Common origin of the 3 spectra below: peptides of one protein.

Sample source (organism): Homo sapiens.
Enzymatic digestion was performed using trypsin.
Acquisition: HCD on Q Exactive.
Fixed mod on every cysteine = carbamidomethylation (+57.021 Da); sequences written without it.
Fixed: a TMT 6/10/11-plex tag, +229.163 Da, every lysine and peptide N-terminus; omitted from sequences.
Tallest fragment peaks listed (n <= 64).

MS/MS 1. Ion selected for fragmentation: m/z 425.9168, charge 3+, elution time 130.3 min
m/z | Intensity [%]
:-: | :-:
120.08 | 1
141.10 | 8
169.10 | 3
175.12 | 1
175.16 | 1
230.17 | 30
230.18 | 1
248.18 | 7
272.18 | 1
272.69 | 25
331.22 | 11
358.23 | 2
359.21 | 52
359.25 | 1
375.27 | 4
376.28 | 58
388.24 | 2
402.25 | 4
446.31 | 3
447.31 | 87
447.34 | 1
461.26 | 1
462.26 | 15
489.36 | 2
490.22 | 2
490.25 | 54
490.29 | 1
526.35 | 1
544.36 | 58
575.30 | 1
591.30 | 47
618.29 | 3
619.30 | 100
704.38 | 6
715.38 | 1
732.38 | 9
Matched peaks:
| m/z | ion |
|---|---|
| 376.28 | y(1) +K |
| 447.31 | y(2) +A |
| 544.36 | y(3) +P |
| 272.69 | y(3)++ |
| 359.21 | b(1) +E |
| 490.25 | b(2) +M |
| 619.30 | b(3) +E |
| 732.38 | b(4) +L |
| 359.25 | y(1)-NH3 |
| 526.35 | y(3)-H2O |
| 331.22 | a(1) |
| 462.26 | a(2) |
| 591.30 | a(3) |
| 704.38 | a(4) |
| 141.10 | internal-PA-CO |
| 169.10 | internal-PA |
| 230.17 | intact tag |
Proposed sequence: EMELPAK
Estimated probability: 99%
Lower-ranked matches: none

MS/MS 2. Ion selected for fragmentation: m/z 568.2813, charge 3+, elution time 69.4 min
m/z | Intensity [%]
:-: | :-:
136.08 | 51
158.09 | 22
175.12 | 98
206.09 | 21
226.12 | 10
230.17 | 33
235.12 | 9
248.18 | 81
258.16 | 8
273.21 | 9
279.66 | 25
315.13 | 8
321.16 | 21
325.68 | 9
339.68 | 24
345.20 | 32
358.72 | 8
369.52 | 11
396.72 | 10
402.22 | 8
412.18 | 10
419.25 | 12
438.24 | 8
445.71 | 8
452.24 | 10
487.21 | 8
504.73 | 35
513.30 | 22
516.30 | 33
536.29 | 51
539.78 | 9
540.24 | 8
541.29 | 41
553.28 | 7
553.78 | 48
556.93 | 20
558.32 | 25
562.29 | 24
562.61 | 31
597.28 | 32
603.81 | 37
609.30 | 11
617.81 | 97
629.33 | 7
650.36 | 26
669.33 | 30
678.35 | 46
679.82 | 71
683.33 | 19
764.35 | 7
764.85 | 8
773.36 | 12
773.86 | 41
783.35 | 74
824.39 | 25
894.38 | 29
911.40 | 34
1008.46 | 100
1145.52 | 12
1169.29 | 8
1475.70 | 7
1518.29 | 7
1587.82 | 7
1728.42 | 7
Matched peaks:
| m/z | ion |
|---|---|
| 175.12 | y(1) +R |
| 597.28 | y(4) +QMY |
| 783.35 | y(6) +GE |
| 911.40 | y(7) +Q |
| 1008.46 | y(8) +P |
| 504.73 | y(8)++ |
| 1145.52 | y(9) +H |
| 679.82 | y(11)++ +GR |
| 345.20 | b(1) +D |
| 402.22 | b(2) +G |
| 558.32 | b(3) +R |
| 279.66 | b(3)++ |
| 396.72 | b(5)++ +HP |
| 553.78 | b(8)++ +QGE |
| 617.81 | b(9)++ +Q |
| 683.33 | b(10)++ +M |
| 158.09 | y(1)-NH3 |
| 321.16 | y(2)-NH3 |
| 894.38 | y(7)-NH3 |
| 541.29 | b(3)-NH3 |
| 678.35 | b(4)-NH3 |
| 339.68 | b(4)-NH3++ |
| 452.24 | b(6)-NH3++ |
| 609.30 | b(9)-NH3++ |
| 562.61 | precursor-NH3+++ |
| 226.12 | internal-PQ |
| 235.12 | internal-HP |
| 315.13 | internal-QGE |
| 412.18 | internal-PQGE |
| 540.24 | internal-PQGEQ |
| 136.08 | imm. Y |
| 230.17 | intact tag |
Proposed sequence: DGRHPQGEQMYR
Estimated probability: 99%
Lower-ranked matches: none

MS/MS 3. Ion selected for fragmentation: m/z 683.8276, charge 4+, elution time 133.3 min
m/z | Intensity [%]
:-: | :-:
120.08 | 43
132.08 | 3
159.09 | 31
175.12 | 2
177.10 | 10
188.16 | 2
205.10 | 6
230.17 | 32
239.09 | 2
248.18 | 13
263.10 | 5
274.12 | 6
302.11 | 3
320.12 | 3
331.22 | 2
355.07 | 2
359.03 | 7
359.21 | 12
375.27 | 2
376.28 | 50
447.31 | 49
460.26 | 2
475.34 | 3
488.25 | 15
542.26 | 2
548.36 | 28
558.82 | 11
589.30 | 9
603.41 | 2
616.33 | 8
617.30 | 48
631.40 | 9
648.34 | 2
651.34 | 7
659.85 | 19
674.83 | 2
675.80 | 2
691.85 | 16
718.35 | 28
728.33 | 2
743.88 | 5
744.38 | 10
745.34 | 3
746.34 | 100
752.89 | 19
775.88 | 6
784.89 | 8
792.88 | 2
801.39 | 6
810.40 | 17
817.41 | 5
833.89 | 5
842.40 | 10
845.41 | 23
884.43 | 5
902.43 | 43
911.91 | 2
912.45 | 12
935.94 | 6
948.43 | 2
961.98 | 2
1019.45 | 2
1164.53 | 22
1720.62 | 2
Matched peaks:
| m/z | ion |
|---|---|
| 376.28 | y(1) +K |
| 447.31 | y(2) +A |
| 548.36 | y(3) +T |
| 648.34 | y(9)++ |
| 691.85 | y(10)++ +S |
| 784.89 | y(11)++ +W |
| 842.40 | y(12)++ +D |
| 359.21 | b(1) +E |
| 488.25 | b(2) +E |
| 617.30 | b(3) +E |
| 746.34 | b(4) +E |
| 845.41 | b(5) +V |
| 902.43 | b(6) +G |
| 1164.53 | b(8) +FD |
| 911.91 | b(13)++ |
| 1019.45 | b(15)++ +TN |
| 631.40 | y(4)-CH4SO |
| 616.33 | y(9)-CH4SO++ |
| 659.85 | y(10)-CH4SO++ |
| 752.89 | y(11)-CH4SO++ |
| 775.88 | y(11)-H2O++ |
| 810.40 | y(12)-CH4SO++ |
| 833.89 | y(12)-NH3++ |
| 935.94 | y(14)-NH3++ |
| 728.33 | b(4)-H2O |
| 331.22 | a(1) |
| 460.26 | a(2) |
| 589.30 | a(3) |
| 718.35 | a(4) |
| 817.41 | a(5) |
| 177.10 | internal-GF-CO |
| 205.10 | internal-GF |
| 263.10 | internal-FD |
| 274.12 | internal-WS |
| 302.11 | internal-DW |
| 320.12 | internal-GFD |
| 120.08 | imm. F |
| 159.09 | imm. W |
| 230.17 | intact tag |
Proposed sequence: EEEEVGFDWSDRNTNM(ox)TAK
Estimated probability: 99%
Lower-ranked matches: none

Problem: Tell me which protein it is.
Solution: Plectin (PLEC, Q15149).